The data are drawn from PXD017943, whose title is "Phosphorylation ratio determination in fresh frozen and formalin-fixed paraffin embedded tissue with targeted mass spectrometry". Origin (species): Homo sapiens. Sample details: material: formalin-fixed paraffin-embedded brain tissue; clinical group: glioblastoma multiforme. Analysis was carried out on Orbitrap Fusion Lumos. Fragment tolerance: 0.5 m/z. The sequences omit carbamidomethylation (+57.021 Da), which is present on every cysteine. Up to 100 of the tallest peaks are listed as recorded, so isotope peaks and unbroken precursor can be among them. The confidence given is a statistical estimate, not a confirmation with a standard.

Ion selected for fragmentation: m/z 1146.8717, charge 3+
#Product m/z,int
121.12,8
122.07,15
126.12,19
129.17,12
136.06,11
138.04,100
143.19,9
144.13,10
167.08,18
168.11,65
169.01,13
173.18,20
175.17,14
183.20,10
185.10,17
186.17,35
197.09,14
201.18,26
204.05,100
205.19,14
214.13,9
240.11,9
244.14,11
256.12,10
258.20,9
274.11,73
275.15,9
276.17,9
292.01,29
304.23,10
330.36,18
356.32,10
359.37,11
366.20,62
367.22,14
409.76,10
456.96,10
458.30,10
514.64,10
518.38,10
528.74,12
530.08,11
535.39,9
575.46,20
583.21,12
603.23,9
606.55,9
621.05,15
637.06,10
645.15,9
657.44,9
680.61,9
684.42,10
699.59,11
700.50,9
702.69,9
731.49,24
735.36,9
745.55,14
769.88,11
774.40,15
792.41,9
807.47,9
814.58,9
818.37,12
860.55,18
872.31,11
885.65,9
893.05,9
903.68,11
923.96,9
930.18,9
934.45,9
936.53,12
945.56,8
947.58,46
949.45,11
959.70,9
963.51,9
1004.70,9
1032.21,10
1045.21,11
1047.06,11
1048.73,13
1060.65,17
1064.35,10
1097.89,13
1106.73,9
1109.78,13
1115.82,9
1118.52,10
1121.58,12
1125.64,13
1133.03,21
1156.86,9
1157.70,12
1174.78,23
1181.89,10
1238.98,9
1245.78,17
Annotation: 173.18 is a2, 175.17 is y1, 183.20 is b2-H2O, 201.18 is b2, 304.23 is y2, 366.20 is y7++, 458.30 is b4, 575.46 is y5, 657.44 is y6-NH3, 731.49 is y7, 860.55 is y8, 893.05 is b17++, 945.56 is b8-H2O, 947.58 is y9, 963.51 is b8, 1060.65 is y10, 1157.70 is y11-NH3, 1174.78 is y11, 1245.78 is y12
Peptide: SLEQYDQVLDGAHGASLT(+79.97)DLANLSEGVSLAER
Assignment confidence: weak
Competing matches: SLEQYDQVLDGAHGAS(+79.97)LTDLANLSEGVSLAER [weak]
Same sequence; the site is what is uncertain.
Source protein: Epidermal growth factor receptor substrate 15-like 1 (EPS15L1, Q9UBC2)
Position in protein: 560-591
Species: Homo sapiens
Observed mass: 3437.593 Da